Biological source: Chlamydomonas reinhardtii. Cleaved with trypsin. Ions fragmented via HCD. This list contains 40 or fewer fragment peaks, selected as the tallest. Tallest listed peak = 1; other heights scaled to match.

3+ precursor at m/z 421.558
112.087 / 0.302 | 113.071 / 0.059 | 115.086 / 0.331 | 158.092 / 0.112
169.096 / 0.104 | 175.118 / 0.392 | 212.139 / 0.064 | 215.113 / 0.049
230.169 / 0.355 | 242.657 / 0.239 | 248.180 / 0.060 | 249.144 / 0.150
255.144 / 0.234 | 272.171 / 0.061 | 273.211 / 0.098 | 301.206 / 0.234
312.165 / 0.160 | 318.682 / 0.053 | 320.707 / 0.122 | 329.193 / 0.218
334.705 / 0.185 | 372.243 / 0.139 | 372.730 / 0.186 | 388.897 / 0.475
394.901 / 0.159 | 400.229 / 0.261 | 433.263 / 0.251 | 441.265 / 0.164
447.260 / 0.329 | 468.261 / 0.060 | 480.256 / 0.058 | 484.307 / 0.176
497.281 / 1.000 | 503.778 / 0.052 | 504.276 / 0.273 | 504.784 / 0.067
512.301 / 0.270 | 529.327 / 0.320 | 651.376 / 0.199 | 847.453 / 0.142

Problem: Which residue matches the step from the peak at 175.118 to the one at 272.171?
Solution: Gap of 97.053 observed, consistent with residue mass 97.053 for proline (P).

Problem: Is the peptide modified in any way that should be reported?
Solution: Yes, it has a TMT 6/10/11-plex tag on the N-terminus and phosphorylation on S3.

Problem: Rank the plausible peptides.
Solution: (tmt)-AAS(ph)ARPAGPR (firm, 99%)

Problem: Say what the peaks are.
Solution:
175.118  y1
272.171  y2
329.193  y3
400.229  y4
497.281  y5
249.144  y5 2+
301.206  b1
372.243  b2
158.092  y1-NH3
255.144  y2-NH3
312.165  y3-NH3
480.256  y5-NH3
318.682  y6-NH3 2+
441.265  b3-H3PO4
512.301  b4-H3PO4
334.705  b5-H3PO4 2+
447.260  b8-H3PO4 2+
273.211  a1
388.897  prec-H3PO4 3+
169.096  int(PA)
112.087  Imm-R-NH3
230.169  intact tag

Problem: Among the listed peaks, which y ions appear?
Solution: y1, y2, y3, y4 and y5.